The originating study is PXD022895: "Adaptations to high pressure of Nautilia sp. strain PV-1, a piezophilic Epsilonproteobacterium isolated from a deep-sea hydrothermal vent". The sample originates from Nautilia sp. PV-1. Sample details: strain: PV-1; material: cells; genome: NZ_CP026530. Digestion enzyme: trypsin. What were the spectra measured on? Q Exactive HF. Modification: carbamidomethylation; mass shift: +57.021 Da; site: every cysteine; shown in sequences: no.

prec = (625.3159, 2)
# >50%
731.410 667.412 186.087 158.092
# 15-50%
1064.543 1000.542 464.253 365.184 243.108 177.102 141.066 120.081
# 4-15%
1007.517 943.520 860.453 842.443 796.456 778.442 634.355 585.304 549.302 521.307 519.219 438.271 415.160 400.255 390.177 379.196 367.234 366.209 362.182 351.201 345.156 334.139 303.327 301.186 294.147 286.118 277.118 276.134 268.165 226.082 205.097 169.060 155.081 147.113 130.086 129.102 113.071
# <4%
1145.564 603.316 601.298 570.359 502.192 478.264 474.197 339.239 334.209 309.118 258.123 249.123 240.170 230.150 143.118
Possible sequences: {"NAGFEPGIVAM[Oxidation]K": 0.99}
Mods: oxidation on M11; Molecular formula: C55H88N14O17S; Backbone bonds with an ion: 9 of 11; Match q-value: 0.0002; Source protein: Chaperonin GroEL (groEL, B9L698); Neutral mass: 1248.617 Da; Stretches of unproven order: N1-A2, G7-I8
Marked peaks:
mz,ion
147.113,y1
294.147,y2
365.184,y3
464.253,y4
634.355,y6
731.410,y7
366.209,y7++
860.453,y8
1007.517,y9
1064.543,y10
186.087,b2
243.108,b3
390.177,b4
519.219,b5
129.102,y1-H2O
130.086,y1-NH3
230.150,y2-CH4SO
277.118,y2-NH3
301.186,y3-CH4SO
400.255,y4-CH4SO
570.359,y6-CH4SO
667.412,y7-CH4SO
334.209,y7-CH4SO++
796.456,y8-CH4SO
842.443,y8-H2O
943.520,y9-CH4SO
1000.542,y10-CH4SO
169.060,b2-NH3
226.082,b3-NH3
502.192,b5-NH3
158.092,a2
362.182,a4
155.081,int. PG
177.102,int. GF-CO
205.097,int. GF
268.165,int. PGI
276.134,int. AGF
334.139,int. GFE
367.234,int. PGIV
438.271,int. PGIVA
585.304,int. PGIVAM[Oxidation]
120.081,F immonium